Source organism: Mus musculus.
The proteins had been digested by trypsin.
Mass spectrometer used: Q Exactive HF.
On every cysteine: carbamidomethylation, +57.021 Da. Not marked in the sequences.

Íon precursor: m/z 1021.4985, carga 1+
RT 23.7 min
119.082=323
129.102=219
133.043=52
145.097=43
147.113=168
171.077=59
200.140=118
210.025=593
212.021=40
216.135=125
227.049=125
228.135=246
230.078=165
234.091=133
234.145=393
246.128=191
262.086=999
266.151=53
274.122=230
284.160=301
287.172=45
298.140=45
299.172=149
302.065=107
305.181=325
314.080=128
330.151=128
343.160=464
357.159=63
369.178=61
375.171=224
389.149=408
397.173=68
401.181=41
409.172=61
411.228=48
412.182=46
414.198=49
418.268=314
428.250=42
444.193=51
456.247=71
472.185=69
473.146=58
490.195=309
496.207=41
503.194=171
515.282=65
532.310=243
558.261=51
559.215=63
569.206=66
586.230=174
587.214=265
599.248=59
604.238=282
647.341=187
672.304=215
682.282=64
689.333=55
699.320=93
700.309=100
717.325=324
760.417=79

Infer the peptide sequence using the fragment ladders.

The precursor at m/z 1021.4985, charge 1+, has a neutral mass of 1020.491 Da.

y-ion ladder, read starting at the C-terminus, from H2O plus a proton (19.018):
y1 147.113: +128.095 = K
y2 234.145: +87.032 = S
y3 305.181: +71.036 = A
y4 418.268: +113.087 = L/I
y5 532.310: +114.042 = N
y6 647.341: +115.031 = D
y7 760.417: +113.076 = L/I
Last y ion to MH+: 261.08 = a gap, perhaps C(+57.02) + T, or M(+15.99) + N

b ladder as read from the N-terminus, with a proton (1.007) as the base:
b2 262.086: +261.079 = a gap, perhaps C(+57.02) + T, or M(+15.99) + N
b3 375.171: +113.085 = L/I
b4 490.195: +115.024 = D
b5 604.238: +114.043 = N
b6 717.325: +113.087 = L/I
Last b -> MH+ - H2O (whole peptide): 286.16 = a stretch of undetermined residues

Together the steps give <261.079>LDNLASK, with each open stretch written as its mass. Any L could be I.

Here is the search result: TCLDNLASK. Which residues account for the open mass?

261.079 = TC(+57.02) (calculated 261.078)
Its calculated mass is 1020.491 Da, and the precursor gives 1020.491.

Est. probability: 99%
Assignments: [(129.102, "y(1)-H2O"), (133.043, "imm C(cam)"), (147.113, "y(1)"), (200.140, "internal NL-CO"), (216.135, "y(2)-H2O"), (228.135, "internal NL"), (230.078, "internal DN"), (234.091, "a(2)"), (234.145, "y(2)"), (246.128, "internal CL-CO"), (262.086, "b(2)"), (274.122, "internal CL"), (287.172, "y(3)-H2O"), (299.172, "internal NLA"), (305.181, "y(3)"), (343.160, "internal LDN"), (375.171, "b(3)"), (389.149, "internal CLD"), (414.198, "internal DNLA"), (418.268, "y(4)"), (456.247, "internal LDNL"), (472.185, "b(4)-H2O"), (490.195, "b(4)"), (503.194, "internal CLDN"), (515.282, "y(5)-NH3"), (532.310, "y(5)"), (586.230, "b(5)-H2O"), (587.214, "b(5)-NH3"), (604.238, "b(5)"), (647.341, "y(6)"), (689.333, "a(6)"), (699.320, "b(6)-H2O"), (700.309, "b(6)-NH3"), (717.325, "b(6)"), (760.417, "y(7)")]